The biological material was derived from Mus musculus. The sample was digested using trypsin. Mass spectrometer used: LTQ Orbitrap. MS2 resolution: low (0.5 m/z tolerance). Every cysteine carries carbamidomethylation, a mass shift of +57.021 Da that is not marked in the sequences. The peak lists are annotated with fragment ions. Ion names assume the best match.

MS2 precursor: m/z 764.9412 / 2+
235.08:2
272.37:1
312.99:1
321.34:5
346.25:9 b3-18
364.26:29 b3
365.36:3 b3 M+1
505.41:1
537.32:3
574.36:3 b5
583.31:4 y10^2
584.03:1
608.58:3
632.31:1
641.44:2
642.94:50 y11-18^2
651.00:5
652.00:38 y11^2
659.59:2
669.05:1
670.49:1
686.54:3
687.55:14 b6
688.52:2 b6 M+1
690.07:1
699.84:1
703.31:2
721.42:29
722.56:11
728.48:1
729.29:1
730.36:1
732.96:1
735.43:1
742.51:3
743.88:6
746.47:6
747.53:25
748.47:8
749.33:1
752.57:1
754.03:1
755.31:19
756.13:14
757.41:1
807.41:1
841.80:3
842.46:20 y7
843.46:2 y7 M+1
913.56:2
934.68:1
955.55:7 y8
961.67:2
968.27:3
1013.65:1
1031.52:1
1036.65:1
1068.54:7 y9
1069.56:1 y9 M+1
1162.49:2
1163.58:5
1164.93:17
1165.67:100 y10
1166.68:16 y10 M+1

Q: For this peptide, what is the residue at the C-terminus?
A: That is lysine (K).

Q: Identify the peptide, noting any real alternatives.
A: LLHPIIPEQSTFK(+6.02)
How sure: near certain, 99%